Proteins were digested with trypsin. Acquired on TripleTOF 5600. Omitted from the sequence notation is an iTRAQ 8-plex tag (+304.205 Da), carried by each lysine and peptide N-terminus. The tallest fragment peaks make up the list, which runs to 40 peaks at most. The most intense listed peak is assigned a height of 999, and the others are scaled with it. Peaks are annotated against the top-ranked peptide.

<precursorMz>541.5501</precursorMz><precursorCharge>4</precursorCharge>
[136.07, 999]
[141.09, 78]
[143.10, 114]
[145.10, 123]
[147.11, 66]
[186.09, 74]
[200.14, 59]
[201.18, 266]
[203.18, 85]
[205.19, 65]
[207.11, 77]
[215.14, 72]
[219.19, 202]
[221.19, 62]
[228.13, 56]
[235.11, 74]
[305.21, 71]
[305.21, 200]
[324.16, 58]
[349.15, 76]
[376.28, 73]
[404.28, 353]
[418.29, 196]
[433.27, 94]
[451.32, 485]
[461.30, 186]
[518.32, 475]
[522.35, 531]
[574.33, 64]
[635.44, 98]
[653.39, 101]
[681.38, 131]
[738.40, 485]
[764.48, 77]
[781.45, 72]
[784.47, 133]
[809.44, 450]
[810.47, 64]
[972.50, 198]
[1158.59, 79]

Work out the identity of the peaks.
mz,ion
451.32,y(1) +K
522.35,y(2) +A
635.44,y(3) +I
764.48,y(4) +E
404.28,b(1) +V
461.30,b(2) +G
518.32,b(3) +G
681.38,b(4) +Y
738.40,b(5) +G
809.44,b(6) +A
972.50,b(7) +Y
376.28,a(1)
653.39,a(4)
186.09,internal AN
200.14,internal NL-CO
207.11,internal AY-CO
228.13,internal NL
235.11,internal AY
349.15,internal YAN
136.07,immonium Y
305.21,cleaved tag

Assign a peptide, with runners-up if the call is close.
1) VGGYGAYANLEEIAK (99%)

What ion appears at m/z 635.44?
The peak at m/z 635.44 is y(3): the last 3 residues (IAK), charge 1+.

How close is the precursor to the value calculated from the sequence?
With a calculated m/z of 541.5531, the error comes to -5.5 ppm.